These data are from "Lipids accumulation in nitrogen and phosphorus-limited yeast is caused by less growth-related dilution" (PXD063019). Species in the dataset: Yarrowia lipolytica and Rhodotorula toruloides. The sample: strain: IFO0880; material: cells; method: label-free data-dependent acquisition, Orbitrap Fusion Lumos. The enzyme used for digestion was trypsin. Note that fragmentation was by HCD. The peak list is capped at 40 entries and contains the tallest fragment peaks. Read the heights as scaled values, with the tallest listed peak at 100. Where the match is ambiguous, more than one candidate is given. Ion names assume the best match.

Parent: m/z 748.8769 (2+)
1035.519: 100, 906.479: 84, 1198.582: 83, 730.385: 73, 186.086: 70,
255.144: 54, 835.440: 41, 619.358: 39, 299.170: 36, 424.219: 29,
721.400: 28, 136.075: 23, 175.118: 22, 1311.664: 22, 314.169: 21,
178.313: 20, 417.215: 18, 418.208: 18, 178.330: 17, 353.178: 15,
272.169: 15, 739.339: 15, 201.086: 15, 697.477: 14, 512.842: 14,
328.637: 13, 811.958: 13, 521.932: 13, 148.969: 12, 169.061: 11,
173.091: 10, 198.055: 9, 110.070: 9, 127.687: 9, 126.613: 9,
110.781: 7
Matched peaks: 175.118 y1 +R | 721.400 y6 | 835.440 y7 +N | 906.479 y8 +A | 1035.519 y9 +E | 1198.582 y10 +Y | 1311.664 y11 +L | 186.086 b2 +AN | 299.170 b3 +L | 169.061 b2-NH3 | 173.091 internal EA-CO | 201.086 internal EA | 136.075 imm. Y
Peptide matches:
1. ANLYEANGYNVLR: 0.99
Modifications: none
Calculated monoisotopic mass: 1495.7419 Da
Mass error: -1.8 ppm
Bonds covered: 7 of 12
Specificity: one end was not made by the enzyme
Order not fixed by the main ion series: A1-N2, G8-L12